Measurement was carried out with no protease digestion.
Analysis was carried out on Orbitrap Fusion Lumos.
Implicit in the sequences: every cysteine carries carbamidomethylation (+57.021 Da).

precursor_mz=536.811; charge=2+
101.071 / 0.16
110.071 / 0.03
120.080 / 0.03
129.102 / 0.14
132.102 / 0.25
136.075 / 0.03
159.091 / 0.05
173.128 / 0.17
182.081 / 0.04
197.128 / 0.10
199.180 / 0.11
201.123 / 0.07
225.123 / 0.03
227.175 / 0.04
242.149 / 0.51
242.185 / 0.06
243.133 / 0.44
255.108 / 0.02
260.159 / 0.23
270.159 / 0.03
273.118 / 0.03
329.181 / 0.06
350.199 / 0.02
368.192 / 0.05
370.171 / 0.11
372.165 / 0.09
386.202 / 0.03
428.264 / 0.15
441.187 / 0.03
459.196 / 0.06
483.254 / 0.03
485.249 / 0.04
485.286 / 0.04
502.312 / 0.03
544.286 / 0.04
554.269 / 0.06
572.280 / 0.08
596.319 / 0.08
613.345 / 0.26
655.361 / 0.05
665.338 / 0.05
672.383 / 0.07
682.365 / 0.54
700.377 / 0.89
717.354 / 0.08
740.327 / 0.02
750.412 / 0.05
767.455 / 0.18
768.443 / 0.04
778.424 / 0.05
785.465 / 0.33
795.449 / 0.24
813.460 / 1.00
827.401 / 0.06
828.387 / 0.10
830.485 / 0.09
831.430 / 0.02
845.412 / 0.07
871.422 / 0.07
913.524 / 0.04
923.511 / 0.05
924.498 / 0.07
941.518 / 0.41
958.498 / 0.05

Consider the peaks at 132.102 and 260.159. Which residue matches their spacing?
The gap equals 128.057 and corresponds to glutamine (Q), which has a residue mass of 128.059.

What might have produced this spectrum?
1. KLWGQSIQL: 99%

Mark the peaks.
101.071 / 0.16 immonium Q
110.071 / 0.03 ?
120.080 / 0.03 ?
129.102 / 0.14 ?
132.102 / 0.25 y1
136.075 / 0.03 ?
159.091 / 0.05 immonium W
173.128 / 0.17 internal-SI-CO
182.081 / 0.04 ?
197.128 / 0.10 ?
199.180 / 0.11 ?
201.123 / 0.07 internal-SI
225.123 / 0.03 ?
227.175 / 0.04 ?
242.149 / 0.51 y2-H2O
242.185 / 0.06 b2
243.133 / 0.44 y2-NH3
255.108 / 0.02 internal-GQS-H2O
260.159 / 0.23 y2
270.159 / 0.03 ?
273.118 / 0.03 internal-GQS
329.181 / 0.06 internal-QSI
350.199 / 0.02 ?
368.192 / 0.05 ?
370.171 / 0.11 ?
372.165 / 0.09 internal-WGQ
386.202 / 0.03 internal-GQSI
428.264 / 0.15 b3
441.187 / 0.03 ?
459.196 / 0.06 internal-WGQS
483.254 / 0.03 ?
485.249 / 0.04 internal-LWGQ
485.286 / 0.04 b4
502.312 / 0.03 ?
544.286 / 0.04 ?
554.269 / 0.06 ?
572.280 / 0.08 ?
596.319 / 0.08 b5-NH3
613.345 / 0.26 b5
655.361 / 0.05 ?
665.338 / 0.05 ?
672.383 / 0.07 a6
682.365 / 0.54 b6-H2O
700.377 / 0.89 b6
717.354 / 0.08 ?
740.327 / 0.02 ?
750.412 / 0.05 ?
767.455 / 0.18 ?
768.443 / 0.04 ?
778.424 / 0.05 ?
785.465 / 0.33 a7
795.449 / 0.24 b7-H2O
813.460 / 1.00 b7
827.401 / 0.06 ?
828.387 / 0.10 ?
830.485 / 0.09 ?
831.430 / 0.02 y7
845.412 / 0.07 ?
871.422 / 0.07 ?
913.524 / 0.04 a8
923.511 / 0.05 b8-H2O
924.498 / 0.07 b8-NH3
941.518 / 0.41 b8
958.498 / 0.05 ?
Another precursor seems to contribute: ILQSFIHDV (2+), giving b2 at 227.175, y3 at 370.171, y4 at 483.254, y6 at 717.354, y7 at 845.412, y8 at 958.498